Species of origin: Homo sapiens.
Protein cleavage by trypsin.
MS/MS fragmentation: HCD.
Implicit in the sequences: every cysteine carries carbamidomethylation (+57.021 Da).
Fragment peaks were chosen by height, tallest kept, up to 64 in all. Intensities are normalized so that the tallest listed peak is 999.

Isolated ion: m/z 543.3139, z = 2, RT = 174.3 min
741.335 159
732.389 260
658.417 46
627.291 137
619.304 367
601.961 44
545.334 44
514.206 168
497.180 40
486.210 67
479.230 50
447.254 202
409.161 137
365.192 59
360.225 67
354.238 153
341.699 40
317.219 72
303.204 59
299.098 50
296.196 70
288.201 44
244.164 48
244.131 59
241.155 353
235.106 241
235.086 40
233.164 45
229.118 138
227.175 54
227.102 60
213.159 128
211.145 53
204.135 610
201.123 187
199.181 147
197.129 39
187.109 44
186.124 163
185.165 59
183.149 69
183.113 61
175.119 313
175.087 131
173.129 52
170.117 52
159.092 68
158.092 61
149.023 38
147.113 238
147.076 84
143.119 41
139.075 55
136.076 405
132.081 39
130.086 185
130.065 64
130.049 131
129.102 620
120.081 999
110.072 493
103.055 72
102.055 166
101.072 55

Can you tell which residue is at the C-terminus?
K, lysine.

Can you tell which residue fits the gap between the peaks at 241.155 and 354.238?
The gap equals 113.083 and corresponds to leucine or isoleucine (L/I), which has a residue mass of 113.084.

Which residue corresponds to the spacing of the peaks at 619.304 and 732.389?
Observed difference: 113.085. Matching residue: leucine or isoleucine (L/I). Residue mass: 113.084.

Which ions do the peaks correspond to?
147.11 y1, 204.14 y2, 303.20 y3, 360.23 y4, 447.25 y5, 619.30 y7, 732.39 y8, 241.16 b2, 354.24 b3, 129.10 y1-H2O, 130.09 y1-NH3, 186.12 y2-H2O, 187.11 y2-NH3, 213.16 a2, 244.13 SGV internal

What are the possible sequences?
(ac)-VVLIGDSGVGK
ID confidence: very strong
Could also be: n/a

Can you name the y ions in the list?
y1, y2, y3, y4, y5, y7 and y8.

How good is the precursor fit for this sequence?
Theoretical m/z 543.3137; mass error +0.4 ppm.